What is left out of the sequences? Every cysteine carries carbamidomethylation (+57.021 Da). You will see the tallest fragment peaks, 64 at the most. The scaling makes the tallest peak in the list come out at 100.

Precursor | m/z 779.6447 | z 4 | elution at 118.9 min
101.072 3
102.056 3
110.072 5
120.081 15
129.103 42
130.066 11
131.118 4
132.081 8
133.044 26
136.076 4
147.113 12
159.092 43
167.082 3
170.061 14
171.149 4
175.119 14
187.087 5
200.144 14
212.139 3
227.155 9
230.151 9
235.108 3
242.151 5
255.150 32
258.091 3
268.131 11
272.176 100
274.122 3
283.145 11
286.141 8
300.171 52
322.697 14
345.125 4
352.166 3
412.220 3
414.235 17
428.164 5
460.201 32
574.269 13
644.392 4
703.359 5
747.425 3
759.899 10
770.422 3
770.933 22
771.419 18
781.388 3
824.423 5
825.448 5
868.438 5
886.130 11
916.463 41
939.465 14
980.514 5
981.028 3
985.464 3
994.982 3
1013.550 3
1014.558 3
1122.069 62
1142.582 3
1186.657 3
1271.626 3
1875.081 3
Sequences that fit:
1) WLCPSTKPGEKPSELFELQEDEALRR: 90%
Modifications: only the fixed ones
Chemical formula: C137H215N37O44S
Monoisotopic mass: 3114.5444 Da
Intensity explained: 65%
Protein: Kinetochore-associated protein 1 (KNTC1, P50748)
Species: Homo sapiens
Annotation: imm Q 101.072, imm E 102.056, imm F 120.081, imm C(cam) 133.044, imm W 159.092, y1 175.119, internal TK-H2O 212.139, internal TK 230.151, internal LQ 242.151, internal CP 258.091, internal PST-H2O 268.131, a2 272.176, internal LC 274.122, internal PST 286.141, b2 300.171, y5++ 322.697, internal CPS 345.125, internal KPGE 412.220, internal PSTK 414.235, b3 460.201, y5 644.392, y11++ 703.359, y12++ 759.899, y13++ 824.423, y23+++ 886.130, y15++ 916.463, y24+++ 939.465, y16++ 980.514, b17-NH3++ 985.464, y19++ 1122.069

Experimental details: This one is from Homo sapiens. Experimental condition: material: cell line. Enzyme used for proteolysis: trypsin. MS2 fragmentation method: HCD.